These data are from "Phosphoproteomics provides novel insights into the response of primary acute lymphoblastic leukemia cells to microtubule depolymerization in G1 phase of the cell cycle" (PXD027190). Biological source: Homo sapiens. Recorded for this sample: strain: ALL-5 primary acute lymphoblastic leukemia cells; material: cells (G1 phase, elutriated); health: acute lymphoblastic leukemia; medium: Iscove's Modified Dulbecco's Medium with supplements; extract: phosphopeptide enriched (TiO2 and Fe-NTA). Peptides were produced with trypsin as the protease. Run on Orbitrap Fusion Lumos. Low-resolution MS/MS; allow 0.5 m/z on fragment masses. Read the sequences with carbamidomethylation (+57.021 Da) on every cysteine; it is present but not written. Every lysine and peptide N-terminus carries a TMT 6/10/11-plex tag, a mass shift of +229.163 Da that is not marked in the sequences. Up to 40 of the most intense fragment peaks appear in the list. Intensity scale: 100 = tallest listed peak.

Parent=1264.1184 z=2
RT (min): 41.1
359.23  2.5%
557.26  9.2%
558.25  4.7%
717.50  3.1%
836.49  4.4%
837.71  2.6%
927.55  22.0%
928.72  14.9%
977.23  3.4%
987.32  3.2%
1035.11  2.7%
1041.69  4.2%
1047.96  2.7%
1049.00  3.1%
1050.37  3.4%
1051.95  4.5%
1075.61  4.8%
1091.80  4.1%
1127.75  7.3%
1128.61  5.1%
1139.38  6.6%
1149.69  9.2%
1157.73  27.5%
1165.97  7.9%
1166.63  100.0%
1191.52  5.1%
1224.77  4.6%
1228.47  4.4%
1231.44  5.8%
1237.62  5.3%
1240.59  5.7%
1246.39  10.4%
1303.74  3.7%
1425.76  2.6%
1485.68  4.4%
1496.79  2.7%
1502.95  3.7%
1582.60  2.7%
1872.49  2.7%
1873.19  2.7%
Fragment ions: b1 (359.23), b3 (557.26), y6 (717.50), b6-H3PO4 (836.49), y8 (927.55), y8 M+1 (928.72), y10 (1127.75), y10 M+1 (1128.61), y11 (1240.59), b12-H3PO4 (1502.95), b12-H2O (1582.60)
Call: EPTPS[Phospho]IAS[Phospho]DISLPIATQELR (prob. 0.60) or EPT[Phospho]PS[Phospho]IASDISLPIATQELR (prob. 0.15) or EPT[Phospho]PSIAS[Phospho]DISLPIATQELR (prob. 0.05)
The site of the modification is ambiguous.
Source protein: Extended synaptotagmin-2 (ESYT2, A0FGR8)
Protein positions: 751-770
Protein's organism: Homo sapiens